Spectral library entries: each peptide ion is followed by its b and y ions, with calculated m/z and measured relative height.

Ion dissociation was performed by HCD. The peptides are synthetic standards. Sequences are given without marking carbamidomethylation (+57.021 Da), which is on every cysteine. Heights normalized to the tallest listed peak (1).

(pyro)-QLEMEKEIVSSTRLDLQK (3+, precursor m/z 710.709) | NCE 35
147.113 <0.64> [y1] 225.123 <0.33> [b2]
275.171 <0.12> [y2] 354.166 <1.00> [b3]
388.255 <0.23> [y3] 480.777 <0.03> [y8^2]
485.206 <0.18> [b4] 503.282 <0.04> [y4]
524.293 <0.13> [y9^2] 573.828 <0.14> [y10^2]
614.249 <0.13> [b5] 616.366 <0.05> [y5]
630.370 <0.21> [y11^2] 694.891 <0.28> [y12^2]
742.344 <0.05> [b6] 757.880 <0.06> [b13^2]
758.938 <0.30> [y13^2] 772.468 <0.03> [y6]
823.460 <0.19> [y14^2] 871.387 <0.51> [b7]
871.935 <0.80> [b15^2] 873.515 <0.15> [y7]
888.980 <0.09> [y15^2] 928.477 <0.16> [b16^2]
953.501 <0.03> [y16^2] 960.547 <0.12> [y8]
984.471 <0.31> [b8] 992.506 <0.11> [b17^2]
1047.579 <0.36> [y9] 1083.539 <0.04> [b9]
1146.648 <0.20> [y10] 1259.732 <0.10> [y11]
1388.774 <0.04> [y12]

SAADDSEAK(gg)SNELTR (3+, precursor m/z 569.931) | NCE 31
159.076 <0.85> [b2] 175.119 <0.11> [y1]
230.114 <0.15> [b3] 276.167 <0.17> [y2]
345.140 <0.05> [b4] 389.251 <0.21> [y3]
460.167 <0.03> [b5] 481.257 <0.12> [y7^2]
495.212 <0.01> [b9^2] 516.775 <0.16> [y8^2]
518.293 <0.16> [y4] 547.199 <0.02> [b6]
581.297 <0.04> [y9^2] 624.813 <0.18> [y10^2]
632.336 <0.25> [y5] 676.242 <0.02> [b7]
682.326 <0.18> [y11^2] 719.368 <1.00> [y6]
739.840 <0.28> [y12^2] 767.337 <0.09> [b14^2]
775.358 <0.68> [y13^2] 810.877 <0.08> [y14^2]
961.506 <0.29> [y7] 1032.543 <0.27> [y8]
1161.586 <0.06> [y9] 1248.618 <0.02> [y10]

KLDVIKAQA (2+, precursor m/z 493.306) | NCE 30
218.114 <0.21> [y2] 242.186 <0.40> [b2]
289.151 <0.11> [y3] 357.213 <0.19> [b3]
384.753 <0.06> [b7^2] 417.246 <0.49> [y4]
448.782 <0.17> [b8^2] 456.282 <0.21> [b4]
530.330 <0.36> [y5] 569.366 <0.47> [b5]
629.398 <0.28> [y6] 697.461 <0.13> [b6]
744.425 <1.00> [y7] 857.509 <0.60> [y8]